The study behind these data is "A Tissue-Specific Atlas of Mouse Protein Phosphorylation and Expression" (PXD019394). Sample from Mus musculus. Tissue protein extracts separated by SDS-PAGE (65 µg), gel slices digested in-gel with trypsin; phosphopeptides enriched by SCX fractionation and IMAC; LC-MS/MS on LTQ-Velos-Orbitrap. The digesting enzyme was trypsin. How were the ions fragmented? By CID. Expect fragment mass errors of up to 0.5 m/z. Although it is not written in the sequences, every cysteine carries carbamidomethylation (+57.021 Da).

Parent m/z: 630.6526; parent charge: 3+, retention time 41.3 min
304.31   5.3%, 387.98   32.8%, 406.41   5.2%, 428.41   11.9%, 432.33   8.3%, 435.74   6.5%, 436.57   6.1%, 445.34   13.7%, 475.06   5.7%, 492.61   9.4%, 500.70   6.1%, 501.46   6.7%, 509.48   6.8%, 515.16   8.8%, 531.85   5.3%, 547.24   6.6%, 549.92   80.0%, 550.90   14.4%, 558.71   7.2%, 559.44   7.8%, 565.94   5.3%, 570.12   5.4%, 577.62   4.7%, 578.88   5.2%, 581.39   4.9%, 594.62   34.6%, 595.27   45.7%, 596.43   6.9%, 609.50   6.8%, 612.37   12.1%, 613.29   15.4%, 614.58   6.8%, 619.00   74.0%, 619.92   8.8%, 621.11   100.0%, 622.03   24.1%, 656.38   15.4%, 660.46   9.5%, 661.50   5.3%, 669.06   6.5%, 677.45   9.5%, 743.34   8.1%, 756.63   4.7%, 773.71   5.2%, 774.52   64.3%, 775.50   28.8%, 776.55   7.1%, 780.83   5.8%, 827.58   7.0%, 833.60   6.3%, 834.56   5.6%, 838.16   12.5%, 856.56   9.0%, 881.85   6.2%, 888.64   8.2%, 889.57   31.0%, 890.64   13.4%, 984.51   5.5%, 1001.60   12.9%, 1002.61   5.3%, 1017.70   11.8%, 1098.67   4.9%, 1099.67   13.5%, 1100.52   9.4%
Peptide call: QSDDKVSLQDPSALATSK - 0.99
Formula: C78H132N22O32
Mass error: -1.0 ppm
Intensity explained: 41%
Cleavages seen: 8 of 17
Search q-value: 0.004
Protein match: Microtubule-associated protein 2 (Map2, P20357)
Protein positions: 345-362
Organism: Mus musculus
Neutral mass: 1888.936 Da
Cleavage: one end was not made by the enzyme
Residues the ladder does not order: Q1-S2, D3-V6, S12-L14, A15-K18
Assignments:
ion	m/z
y4	406.41
y7	677.45
y8	774.52
y8^2+	387.98
y9	889.57
y9^2+	445.34
y10	1017.70
y10^2+	509.48
y11^2+	565.94
y12^2+	609.50
y16^2+	838.16
b9	1001.60
y7-NH3	660.46
b6-NH3	656.38
b8-NH3	856.56
b10-H2O^2+	549.92
b7-NH3 or b14^2+	743.34
y7-NH3 isotope	661.50
y8 isotope	775.50
y9 isotope	890.64
b9 isotope	1002.61